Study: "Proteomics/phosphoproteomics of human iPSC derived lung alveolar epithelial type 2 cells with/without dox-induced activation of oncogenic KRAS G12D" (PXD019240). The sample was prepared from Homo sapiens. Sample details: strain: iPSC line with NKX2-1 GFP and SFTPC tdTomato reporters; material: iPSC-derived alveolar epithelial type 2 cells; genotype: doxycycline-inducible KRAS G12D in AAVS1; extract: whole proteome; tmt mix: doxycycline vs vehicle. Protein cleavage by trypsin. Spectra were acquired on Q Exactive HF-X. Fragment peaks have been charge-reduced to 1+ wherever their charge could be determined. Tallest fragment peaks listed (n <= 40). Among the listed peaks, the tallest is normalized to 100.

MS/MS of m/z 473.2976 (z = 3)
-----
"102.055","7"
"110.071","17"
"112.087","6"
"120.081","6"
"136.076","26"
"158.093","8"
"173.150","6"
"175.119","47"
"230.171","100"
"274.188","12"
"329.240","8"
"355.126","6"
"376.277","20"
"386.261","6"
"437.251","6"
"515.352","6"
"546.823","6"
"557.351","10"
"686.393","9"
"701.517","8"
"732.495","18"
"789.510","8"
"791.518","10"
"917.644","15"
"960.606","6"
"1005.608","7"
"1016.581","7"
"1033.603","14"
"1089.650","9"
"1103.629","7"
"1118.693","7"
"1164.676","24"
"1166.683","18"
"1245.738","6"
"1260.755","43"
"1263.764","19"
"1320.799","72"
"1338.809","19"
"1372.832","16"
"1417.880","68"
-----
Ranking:
- (+229.16)-VEVESIK(+229.16)R (confidence 70%)
- (+229.16)-VEVESLK(+229.16)R (confidence 30%)
Mass alone cannot separate the I and L versions.
Fragment assignments for the first candidate: 102.055 imm. E | 112.087 imm. R-NH3 | 158.093 y1-NH3 | 175.119 y1 | 230.171 intact tag | 329.240 b1 | 515.352 y2-NH3 | 557.351 b3 | 686.393 b4 | 732.495 y4 | 960.606 y6 | 1089.650 y7 | 1417.880 p